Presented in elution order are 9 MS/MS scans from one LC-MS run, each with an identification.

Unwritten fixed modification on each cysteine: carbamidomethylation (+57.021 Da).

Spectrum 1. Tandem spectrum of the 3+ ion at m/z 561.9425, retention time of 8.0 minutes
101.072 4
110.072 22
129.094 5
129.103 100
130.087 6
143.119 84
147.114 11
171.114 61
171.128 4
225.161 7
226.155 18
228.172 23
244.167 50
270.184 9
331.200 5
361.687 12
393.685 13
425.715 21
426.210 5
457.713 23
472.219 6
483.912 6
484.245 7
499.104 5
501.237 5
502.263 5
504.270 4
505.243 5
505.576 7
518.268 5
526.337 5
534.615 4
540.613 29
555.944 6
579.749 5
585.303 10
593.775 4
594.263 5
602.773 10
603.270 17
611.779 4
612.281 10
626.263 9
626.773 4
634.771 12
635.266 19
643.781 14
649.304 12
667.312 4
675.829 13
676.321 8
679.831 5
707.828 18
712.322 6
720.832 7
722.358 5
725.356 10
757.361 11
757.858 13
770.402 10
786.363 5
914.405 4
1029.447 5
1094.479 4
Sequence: AVVKQEN(deam)GAHM(ox)NGSPK
Estimated probability: 0.99
Fragment annotation:
Imm-Q 101.072
Imm-H 110.072
y1-H2O 129.103
y1-NH3 130.087
a2 143.119
y1 147.114
b2 171.114
y2-H2O 226.155
VK internal 228.172
y2 244.167
b3 270.184
y3 331.200
y7-CH4SO^2 361.687
y7^2 393.685
y9-CH4SO^2 425.715
y9^2 457.713
y13^3 472.219
KQEN(deam) internal 501.237
y5 502.263
y14^3 505.243
y14^3 iso1 505.576
b10^2 518.268
b5 526.337
parent-CH4SO^3 540.613
parent-H2O^3 555.944
y11^2 579.749
y6-CH4SO 585.303
y12-CH4SO^2 611.779
y12-H2O^2 634.771
y12-NH3^2 635.266
y12^2 643.781
y6 649.304
y13-CH4SO^2 675.829
y13^2 707.828
b14-NH3^2 712.322
b14^2 720.832
y7-CH4SO 722.358
y14^2 757.361
y14^2 iso1 757.858
b7 770.402
y7 786.363
y10 1029.447

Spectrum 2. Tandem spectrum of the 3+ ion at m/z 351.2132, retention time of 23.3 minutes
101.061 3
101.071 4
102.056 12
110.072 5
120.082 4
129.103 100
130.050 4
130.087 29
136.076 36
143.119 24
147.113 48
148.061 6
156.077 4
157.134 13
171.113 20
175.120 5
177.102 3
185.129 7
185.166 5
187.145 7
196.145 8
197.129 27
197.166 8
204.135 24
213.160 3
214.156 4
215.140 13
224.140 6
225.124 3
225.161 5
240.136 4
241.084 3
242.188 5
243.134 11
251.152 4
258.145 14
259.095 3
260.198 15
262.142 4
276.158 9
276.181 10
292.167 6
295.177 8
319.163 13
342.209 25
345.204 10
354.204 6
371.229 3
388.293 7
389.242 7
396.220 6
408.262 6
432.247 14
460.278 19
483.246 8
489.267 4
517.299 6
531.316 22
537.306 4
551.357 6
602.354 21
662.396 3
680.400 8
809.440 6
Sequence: KLEEYKLK picked at isotope +1
Estimated probability: 0.99
Fragment annotation:
Imm-E 102.056
y1-H2O 129.103
y1-NH3 130.087
Imm-Y 136.076
y1 147.113
b2-NH3 225.161
b2 242.188
y2 260.198
y4^2 276.181
parent-NH3^3 345.204
b3-NH3 354.204
b3 371.229
y3 388.293
b6^2 396.220
b4-NH3 483.246
y4 551.357
y5-H2O 662.396
y5 680.400
y6 809.440

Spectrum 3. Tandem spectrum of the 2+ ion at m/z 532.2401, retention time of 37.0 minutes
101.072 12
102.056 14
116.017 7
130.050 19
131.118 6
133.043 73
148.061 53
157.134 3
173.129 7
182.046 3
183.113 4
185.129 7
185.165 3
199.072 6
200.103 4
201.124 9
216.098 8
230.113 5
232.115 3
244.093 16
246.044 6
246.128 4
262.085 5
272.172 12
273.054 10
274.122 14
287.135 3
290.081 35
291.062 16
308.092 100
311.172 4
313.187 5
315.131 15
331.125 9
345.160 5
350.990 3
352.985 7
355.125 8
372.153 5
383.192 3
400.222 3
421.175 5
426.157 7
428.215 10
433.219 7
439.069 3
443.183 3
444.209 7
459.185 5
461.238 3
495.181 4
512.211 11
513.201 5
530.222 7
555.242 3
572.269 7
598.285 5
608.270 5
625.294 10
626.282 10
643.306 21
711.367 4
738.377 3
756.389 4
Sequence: LSQDQALCE
Estimated probability: 0.99
Fragment annotation:
Imm-Q 101.072
Imm-E 102.056
y1-H2O 130.050
Imm-C(cam) 133.043
y1 148.061
AL-CO internal 157.134
a2 173.129
b2-H2O 183.113
AL internal 185.129
QA internal 200.103
b2 201.124
SQ internal 216.098
QD internal 244.093
LC-CO internal 246.128
LC internal 274.122
y2-H2O 290.081
y2 308.092
b3-H2O 311.172
QAL internal 313.187
DQA internal 315.131
SQD internal 331.125
ALC internal 345.160
QDQ internal 372.153
y3 421.175
DQAL internal 428.215
b4 444.209
SQDQ internal 459.185
b5-NH3 555.242
b5 572.269
b6-H2O 625.294
b6-NH3 626.282
b6 643.306
b7-H2O 738.377
b7 756.389

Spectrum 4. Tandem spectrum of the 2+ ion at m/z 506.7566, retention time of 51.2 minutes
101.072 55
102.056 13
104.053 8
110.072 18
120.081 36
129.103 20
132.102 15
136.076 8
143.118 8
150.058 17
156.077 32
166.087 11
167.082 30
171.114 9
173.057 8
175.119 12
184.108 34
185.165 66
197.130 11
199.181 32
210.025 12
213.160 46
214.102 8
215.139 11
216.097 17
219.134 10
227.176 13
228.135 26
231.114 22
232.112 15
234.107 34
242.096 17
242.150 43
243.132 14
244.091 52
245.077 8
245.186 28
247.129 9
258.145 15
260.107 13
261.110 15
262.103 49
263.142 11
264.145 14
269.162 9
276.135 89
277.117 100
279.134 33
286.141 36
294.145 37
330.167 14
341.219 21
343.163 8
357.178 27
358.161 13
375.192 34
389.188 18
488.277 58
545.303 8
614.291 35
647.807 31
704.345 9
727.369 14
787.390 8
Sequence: DGLLGSGGSLH
Estimated probability: 0.85
Fragment annotation:
Imm-H 110.072
y1 156.077
b2 173.057
a3 258.145
y2 269.162
y6^2 279.134
b3 286.141
y7 614.291
y8 727.369

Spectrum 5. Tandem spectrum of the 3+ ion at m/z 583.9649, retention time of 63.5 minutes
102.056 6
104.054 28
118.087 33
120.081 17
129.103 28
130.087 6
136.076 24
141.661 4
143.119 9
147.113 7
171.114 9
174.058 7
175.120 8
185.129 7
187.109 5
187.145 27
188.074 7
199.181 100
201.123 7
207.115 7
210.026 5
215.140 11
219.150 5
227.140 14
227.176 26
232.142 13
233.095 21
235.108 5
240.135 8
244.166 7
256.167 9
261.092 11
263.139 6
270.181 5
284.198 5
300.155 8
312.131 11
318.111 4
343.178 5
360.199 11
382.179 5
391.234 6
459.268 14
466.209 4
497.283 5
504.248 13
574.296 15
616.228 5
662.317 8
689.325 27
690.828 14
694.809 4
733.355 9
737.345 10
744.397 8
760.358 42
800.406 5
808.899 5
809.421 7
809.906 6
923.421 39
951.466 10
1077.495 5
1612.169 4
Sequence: MEGLEVEKVASAPMEK picked at isotope +2
Estimated probability: 0.90
Fragment annotation:
Imm-E 102.056
Imm-M 104.054
y1-H2O 129.103
y1-NH3 130.087
y1 147.113
a2 233.095
b2 261.092
b3 318.111
y4 504.248
y6 662.317
y7 733.355
y14^2 744.397
y15-NH3^2 800.406

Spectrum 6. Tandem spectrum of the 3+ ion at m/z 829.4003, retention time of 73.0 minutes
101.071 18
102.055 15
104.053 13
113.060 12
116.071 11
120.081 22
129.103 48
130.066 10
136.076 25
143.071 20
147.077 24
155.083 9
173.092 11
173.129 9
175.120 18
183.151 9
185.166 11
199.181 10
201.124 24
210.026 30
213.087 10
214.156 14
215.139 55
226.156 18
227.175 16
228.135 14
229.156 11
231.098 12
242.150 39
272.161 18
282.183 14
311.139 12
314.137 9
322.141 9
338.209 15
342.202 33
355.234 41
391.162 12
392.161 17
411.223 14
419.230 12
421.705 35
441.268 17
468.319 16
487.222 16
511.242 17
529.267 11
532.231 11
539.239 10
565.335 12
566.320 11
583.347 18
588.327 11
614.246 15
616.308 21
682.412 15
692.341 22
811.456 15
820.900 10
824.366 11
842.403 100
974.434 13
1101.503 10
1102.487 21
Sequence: YPKVPSADQDPLAEMPESPQER picked at isotope +2
Estimated probability: 0.90
Fragment annotation:
Imm-Q 101.071
Imm-E 102.055
Imm-M 104.053
Imm-Y 136.076
y1 175.120
PLA internal 282.183
PES internal 314.137
PLAE internal 411.223
y7^2 421.705
y8^2 487.222
PSADQD internal 614.246
y5 616.308
y12^2 692.341
y7 842.403
y9 1102.487

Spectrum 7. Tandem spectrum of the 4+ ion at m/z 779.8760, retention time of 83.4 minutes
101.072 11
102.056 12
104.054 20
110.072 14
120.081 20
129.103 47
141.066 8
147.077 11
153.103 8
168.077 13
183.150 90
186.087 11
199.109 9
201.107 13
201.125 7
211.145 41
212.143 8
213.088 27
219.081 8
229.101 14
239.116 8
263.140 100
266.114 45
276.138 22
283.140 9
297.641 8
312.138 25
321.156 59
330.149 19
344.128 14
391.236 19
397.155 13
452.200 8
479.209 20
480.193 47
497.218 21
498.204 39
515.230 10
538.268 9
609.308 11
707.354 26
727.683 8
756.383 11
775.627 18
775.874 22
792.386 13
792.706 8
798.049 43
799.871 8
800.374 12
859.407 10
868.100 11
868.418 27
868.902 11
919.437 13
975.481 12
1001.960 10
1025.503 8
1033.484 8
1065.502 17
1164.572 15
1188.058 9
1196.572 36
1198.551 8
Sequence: QGPMTPLPDMVTIHTPKEEEEFAM(ox)KPF
Estimated probability: 0.90
Fragment annotation:
a1 101.072
Imm-E 102.056
Imm-M 104.054
Imm-H 110.072
Imm-F 120.081
b2-H2O 168.077
PL-CO internal 183.150
b2 186.087
TP internal 199.109
PM-CO internal 201.107
VT internal 201.125
PL internal 211.145
PD internal 213.088
AM(ox) internal 219.081
PM internal 229.101
HT internal 239.116
y2 263.140
b3-NH3 266.114
M(ox)K internal 276.138
b3 283.140
PMT-H2O internal 312.138
PMT internal 330.149
PDM internal 344.128
y3 391.236
b4-NH3 397.155
b5-H2O 497.218
b5-NH3 498.204
b5 515.230
y4 538.268
y5 609.308
b7-H2O 707.354
y6 756.383
parent-NH3^4 775.627
parent-NH3^4 iso1 775.874
y20^3 798.049
y13^2 799.871
y13^2 iso1 800.374
y14-H2O^2 859.407
y22^3 868.100
y14^2 868.418
b9-H2O 919.437
y16^2 975.481
y20-CH4SO^2 1164.572
y20-NH3^2 1188.058
y20^2 1196.572

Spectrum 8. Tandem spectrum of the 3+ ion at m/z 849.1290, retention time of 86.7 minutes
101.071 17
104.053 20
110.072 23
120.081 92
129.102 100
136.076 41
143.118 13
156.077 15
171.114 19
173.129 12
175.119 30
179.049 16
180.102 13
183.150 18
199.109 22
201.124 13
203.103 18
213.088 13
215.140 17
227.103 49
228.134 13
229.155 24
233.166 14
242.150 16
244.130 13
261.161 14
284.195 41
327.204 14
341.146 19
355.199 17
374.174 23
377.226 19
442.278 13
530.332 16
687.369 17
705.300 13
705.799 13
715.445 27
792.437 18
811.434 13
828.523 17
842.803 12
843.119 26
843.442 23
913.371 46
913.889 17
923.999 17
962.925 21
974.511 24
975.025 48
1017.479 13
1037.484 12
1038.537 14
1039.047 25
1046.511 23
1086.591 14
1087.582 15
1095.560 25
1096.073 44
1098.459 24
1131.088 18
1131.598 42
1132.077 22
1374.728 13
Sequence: LGIANQTTMLKGETEEIGKLLER picked at isotope +1
Estimated probability: 0.95
Fragment annotation:
Imm-Q 101.071
Imm-M 104.053
a2 143.118
b2 171.114
y1 175.119
GIA internal 242.150
b3 284.195
y4 530.332
y12^2 687.369
y6 715.445
y7 828.523
parent-H2O^3 842.803
parent-NH3^3 843.119
y16^2 923.999
y17^2 974.511
y18^2 1038.537
y18^2 iso1 1039.047
y19-H2O^2 1086.591
y19^2 1095.560
y20^2 1131.088
y20^2 iso1 1131.598

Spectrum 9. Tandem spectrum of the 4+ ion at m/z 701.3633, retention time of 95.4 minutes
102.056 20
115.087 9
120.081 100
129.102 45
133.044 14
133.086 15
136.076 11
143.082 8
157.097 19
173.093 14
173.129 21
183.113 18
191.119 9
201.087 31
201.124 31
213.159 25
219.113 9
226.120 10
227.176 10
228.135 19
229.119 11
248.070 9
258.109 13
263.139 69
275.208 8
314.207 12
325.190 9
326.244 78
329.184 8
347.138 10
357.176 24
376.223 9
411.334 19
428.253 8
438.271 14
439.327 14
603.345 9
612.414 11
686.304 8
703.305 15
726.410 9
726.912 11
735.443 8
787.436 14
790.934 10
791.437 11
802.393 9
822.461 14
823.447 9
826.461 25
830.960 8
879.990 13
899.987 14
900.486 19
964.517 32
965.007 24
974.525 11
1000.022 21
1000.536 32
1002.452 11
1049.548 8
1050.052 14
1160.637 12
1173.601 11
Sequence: VGAEVSCVAEFAEFVLKDNPSLYKK picked at isotope +2
Estimated probability: 0.99
Fragment annotation:
Imm-E 102.056
Imm-F 120.081
a2 129.102
Imm-C(cam) 133.044
Imm-Y 136.076
b2 157.097
b3 228.135
GAE internal 258.109
y2 275.208
VSC internal 347.138
b4 357.176
y3 438.271
y10^2 603.345
b7 703.305
y12^2 726.410
y12^2 iso1 726.912
y6 735.443
y13^2 790.934
y13^2 iso1 791.437
y14^2 826.461
y15^2 899.987
y15^2 iso1 900.486
y8 964.517
y17^2 1000.022
b10 1002.452
y18^2 1049.548
y18^2 iso1 1050.052

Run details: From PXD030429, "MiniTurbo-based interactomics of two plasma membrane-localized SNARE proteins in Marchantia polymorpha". Sample organism: Marchantia polymorpha. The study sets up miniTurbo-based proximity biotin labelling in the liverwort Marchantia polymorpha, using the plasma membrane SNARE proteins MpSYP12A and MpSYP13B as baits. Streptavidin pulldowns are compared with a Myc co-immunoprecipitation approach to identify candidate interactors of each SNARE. Protease for the digest: trypsin. Which instrument and fragmentation? Q Exactive and HCD.